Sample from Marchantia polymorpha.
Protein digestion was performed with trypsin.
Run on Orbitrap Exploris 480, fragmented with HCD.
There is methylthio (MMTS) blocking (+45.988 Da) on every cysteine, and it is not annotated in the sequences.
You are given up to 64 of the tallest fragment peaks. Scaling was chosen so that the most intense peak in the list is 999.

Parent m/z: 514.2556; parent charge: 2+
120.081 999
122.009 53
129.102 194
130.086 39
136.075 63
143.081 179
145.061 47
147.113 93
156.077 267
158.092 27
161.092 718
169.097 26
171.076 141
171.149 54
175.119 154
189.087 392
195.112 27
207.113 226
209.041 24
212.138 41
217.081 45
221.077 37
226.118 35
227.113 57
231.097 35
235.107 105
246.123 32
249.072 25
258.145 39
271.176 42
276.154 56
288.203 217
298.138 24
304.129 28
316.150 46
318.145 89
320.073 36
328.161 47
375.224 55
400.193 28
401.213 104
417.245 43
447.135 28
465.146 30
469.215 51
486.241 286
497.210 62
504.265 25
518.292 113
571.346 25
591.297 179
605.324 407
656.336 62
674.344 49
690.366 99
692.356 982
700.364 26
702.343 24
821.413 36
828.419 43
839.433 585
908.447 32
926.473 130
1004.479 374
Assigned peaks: 175.119 -> y1 +R, 288.203 -> y2 +I, 417.245 -> y3 +E, 518.292 -> y4 +T, 605.324 -> y5 +S, 692.356 -> y6 +S, 189.087 -> b2 +TS, 158.092 -> y1-NH3, 271.176 -> y2-NH3, 674.344 -> y6-H2O, 821.413 -> y7-H2O, 908.447 -> y8-H2O, 171.076 -> b2-H2O, 318.145 -> b3-H2O, 161.092 -> a2, 207.113 -> int(SF-CO), 231.097 -> int(TE), 235.107 -> int(SF), 120.081 -> imm(F)
Best match: TSFSSTEIR - very strong
Chemical formula: C43H70N12O17 | Mass error: -1.5 ppm | Cleavages seen: 7 of 8 | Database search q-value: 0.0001 | Residues the ladder does not order: T1-S2